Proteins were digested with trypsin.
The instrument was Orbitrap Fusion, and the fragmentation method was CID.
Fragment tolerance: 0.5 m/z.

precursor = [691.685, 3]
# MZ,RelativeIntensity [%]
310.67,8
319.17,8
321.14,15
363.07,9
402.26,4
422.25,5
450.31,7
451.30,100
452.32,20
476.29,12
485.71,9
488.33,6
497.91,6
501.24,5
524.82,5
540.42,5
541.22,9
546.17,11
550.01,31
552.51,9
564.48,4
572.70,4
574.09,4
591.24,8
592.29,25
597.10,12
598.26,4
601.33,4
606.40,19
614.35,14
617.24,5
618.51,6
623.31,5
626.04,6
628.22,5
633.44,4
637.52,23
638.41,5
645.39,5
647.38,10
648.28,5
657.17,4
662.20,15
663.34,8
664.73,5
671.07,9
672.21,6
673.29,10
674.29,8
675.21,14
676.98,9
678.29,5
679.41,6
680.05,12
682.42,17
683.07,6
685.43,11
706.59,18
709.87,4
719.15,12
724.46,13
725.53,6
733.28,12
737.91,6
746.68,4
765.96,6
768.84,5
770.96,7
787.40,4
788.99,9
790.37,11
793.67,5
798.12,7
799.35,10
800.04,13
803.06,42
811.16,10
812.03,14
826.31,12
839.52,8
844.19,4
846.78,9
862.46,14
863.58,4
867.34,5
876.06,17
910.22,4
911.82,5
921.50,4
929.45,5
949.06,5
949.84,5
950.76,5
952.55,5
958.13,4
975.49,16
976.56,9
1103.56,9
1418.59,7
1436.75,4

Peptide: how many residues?
A total of 15 residues.

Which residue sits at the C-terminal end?
Lysine [K].

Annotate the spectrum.
451.30 → y1+ +K[+304.2071]
637.52 → y2+ +W
724.46 → y3+ +S
839.52 → y4+ +D
485.71 → y5++ +M
550.01 → y6++ +Q
606.40 → y7++ +I
671.07 → y8++ +E
706.59 → y9++ +A
770.96 → y10++ +E
799.35 → y11++ +G
929.45 → y13++ +FL
476.29 → b4+
733.28 → b7+ +GEA
862.46 → b8+ +E
975.49 → b9+ +I
488.33 → b9++
1103.56 → b10+ +Q
552.51 → b10++
675.21 → b12++ +MD
1436.75 → b13+ +S
719.15 → b13++
812.03 → b14++ +W
952.55 → y5-H2O+
790.37 → y11-H2O++
645.39 → b6-NH3+
1418.59 → b13-H2O+
709.87 → b13-H2O++
803.06 → b14-H2O++
363.07 → b3+ or y3++
452.32 → y1+ isotope
638.41 → y2+ isotope
725.53 → y3+ isotope
863.58 → b8+ isotope
976.56 → b9+ isotope

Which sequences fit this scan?
NTFLGEAEIQMDSWK[+304.2071], probability 0.99

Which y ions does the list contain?
y1, y2, y3, y4, y5, y6, y7, y8, y9, y10, y11 and y13.

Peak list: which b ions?
b4, b7, b8, b9, b10, b12, b13 and b14.

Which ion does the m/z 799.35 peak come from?
Ion: y11++. m/z: 799.35. Corresponds to the last 11 residues (GEAEIQMDSWK), charge 2+.